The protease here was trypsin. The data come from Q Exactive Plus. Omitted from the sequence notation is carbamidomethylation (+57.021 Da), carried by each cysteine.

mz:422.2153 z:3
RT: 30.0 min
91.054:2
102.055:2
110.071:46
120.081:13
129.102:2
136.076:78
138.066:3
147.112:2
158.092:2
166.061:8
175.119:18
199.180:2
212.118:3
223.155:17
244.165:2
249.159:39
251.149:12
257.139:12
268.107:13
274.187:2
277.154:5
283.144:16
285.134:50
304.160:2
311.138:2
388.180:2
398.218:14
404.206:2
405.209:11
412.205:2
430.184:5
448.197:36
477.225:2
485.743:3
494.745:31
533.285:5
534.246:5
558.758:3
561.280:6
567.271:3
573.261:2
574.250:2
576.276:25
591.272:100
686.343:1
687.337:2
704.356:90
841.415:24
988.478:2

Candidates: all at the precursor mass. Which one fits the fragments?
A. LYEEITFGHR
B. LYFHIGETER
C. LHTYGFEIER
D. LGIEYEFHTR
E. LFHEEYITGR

Select B (LYFHIGETER).

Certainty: confident, 99%
Marked peaks:
591.272	y5
704.356	y6
136.076	immonium Y
285.134	internal FH
110.071	immonium H
249.159	a2
448.197	internal YFH
494.745	y8²⁺
576.276	y9²⁺
841.415	y7
175.119	y1
223.155	internal HI-CO
283.144	internal YF-CO
398.218	internal FHI
120.081	immonium F
251.149	internal HI
257.139	internal FH-CO
405.209	y3
561.280	b4
534.246	y4
533.285	a4
277.154	b2
485.743	y8-H2O²⁺
567.271	y9-H2O²⁺
412.205	y7-H2O²⁺
388.180	y3-NH3
304.160	y2
311.138	internal YF
574.250	y5-NH3
158.092	y1-NH3
102.055	immonium E
573.261	y5-H2O
988.478	y8
686.343	y6-H2O